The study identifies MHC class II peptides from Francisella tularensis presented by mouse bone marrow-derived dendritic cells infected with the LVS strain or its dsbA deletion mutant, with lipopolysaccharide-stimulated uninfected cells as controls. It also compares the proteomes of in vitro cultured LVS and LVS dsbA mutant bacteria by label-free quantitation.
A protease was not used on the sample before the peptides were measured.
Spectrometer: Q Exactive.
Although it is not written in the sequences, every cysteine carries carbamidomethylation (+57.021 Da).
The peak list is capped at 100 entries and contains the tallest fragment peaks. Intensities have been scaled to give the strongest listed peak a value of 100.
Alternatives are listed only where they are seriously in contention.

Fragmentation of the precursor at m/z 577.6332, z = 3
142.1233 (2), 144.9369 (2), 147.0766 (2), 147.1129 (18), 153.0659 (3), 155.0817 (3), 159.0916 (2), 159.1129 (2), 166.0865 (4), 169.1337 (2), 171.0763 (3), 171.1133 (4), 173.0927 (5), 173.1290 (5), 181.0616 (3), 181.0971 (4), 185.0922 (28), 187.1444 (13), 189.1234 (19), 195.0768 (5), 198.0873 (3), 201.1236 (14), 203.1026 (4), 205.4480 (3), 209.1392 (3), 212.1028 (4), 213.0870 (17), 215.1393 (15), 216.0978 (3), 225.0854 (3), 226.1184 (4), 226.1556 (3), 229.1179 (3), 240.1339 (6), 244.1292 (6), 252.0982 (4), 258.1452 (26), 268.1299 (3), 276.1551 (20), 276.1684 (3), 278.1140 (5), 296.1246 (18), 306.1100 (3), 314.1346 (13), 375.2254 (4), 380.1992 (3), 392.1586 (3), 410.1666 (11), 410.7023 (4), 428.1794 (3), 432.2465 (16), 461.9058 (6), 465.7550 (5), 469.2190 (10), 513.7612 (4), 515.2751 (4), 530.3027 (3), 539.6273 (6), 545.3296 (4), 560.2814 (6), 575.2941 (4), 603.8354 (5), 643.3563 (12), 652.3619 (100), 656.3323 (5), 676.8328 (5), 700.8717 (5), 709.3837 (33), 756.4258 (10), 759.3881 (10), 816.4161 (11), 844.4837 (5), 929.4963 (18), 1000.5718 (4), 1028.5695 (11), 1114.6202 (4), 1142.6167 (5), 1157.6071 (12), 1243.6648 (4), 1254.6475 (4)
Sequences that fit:
1) DPTNPFRFPNIGVEK | 99%
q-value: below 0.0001
Neutral mass: 1729.878 Da
Residues whose order the peaks leave open: D1-P2, R7-F8, P9-N10
Explained peaks:
  652.3619 y11^2
  709.3837 y12^2
  185.0922 a2
  258.1452 y2-H2O
  276.1551 y2
  296.1246 b3-H2O
  147.1129 y1
  213.0870 b2
  432.2465 y4
  201.1236 int(VE-CO)
  314.1346 b3
  643.3563 y11-H2O^2
  410.1666 b4-H2O
  756.4258 y7
  603.8354 y10^2
  700.8717 y12-NH3^2
  195.0768 b2-H2O
  171.1133 int(IG)
  545.3296 y5
  212.1028 int(NP)
  515.2751 int(NPFR)
  375.2254 y3
  198.0873 int(TN-H2O)
  530.3027 y9^2
  229.1179 int(VE)
  428.1794 b4
  216.0978 int(TN)